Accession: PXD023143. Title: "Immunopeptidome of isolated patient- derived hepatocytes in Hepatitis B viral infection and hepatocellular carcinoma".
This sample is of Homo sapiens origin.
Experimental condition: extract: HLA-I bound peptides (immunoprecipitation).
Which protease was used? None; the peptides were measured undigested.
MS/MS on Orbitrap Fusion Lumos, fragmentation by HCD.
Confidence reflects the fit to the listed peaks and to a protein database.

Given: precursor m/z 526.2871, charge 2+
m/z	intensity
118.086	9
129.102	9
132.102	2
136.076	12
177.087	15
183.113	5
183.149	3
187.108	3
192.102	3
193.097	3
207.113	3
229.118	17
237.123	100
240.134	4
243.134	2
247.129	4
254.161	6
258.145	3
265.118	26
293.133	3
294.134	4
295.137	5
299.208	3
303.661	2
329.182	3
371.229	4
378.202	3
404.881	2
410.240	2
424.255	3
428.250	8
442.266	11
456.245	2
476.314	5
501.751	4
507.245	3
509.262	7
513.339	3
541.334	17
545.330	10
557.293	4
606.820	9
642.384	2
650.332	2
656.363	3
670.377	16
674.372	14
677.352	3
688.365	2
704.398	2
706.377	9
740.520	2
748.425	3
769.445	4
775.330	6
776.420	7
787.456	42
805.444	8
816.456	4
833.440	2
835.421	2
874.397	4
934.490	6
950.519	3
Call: TYLEKAVEV [high, 99%]
Mods: none
Protein match: Serine-protein kinase ATM (ATM, Q13315)
Residues: 2359-2367
Species: Homo sapiens
Neutral mass: 1050.560 Da
Fragment annotation: {"118.086": "y1", "136.076": "Y immonium", "229.118": "y2-H2O", "237.123": "a2", "240.134": "internal-EK-H2O", "243.134": "internal-LE", "247.129": "y2", "258.145": "internal-EK", "265.118": "b2", "299.208": "internal-KAV", "329.182": "internal-EKA", "371.229": "internal-LEK", "378.202": "b3", "428.250": "internal-EKAV", "442.266": "internal-LEKA", "507.245": "b4", "545.330": "y5", "656.363": "y6-H2O", "674.372": "y6", "688.365": "b6-H2O", "706.377": "b6", "769.445": "y7-H2O", "787.456": "y7", "805.444": "b7", "934.490": "b8", "950.519": "y8"}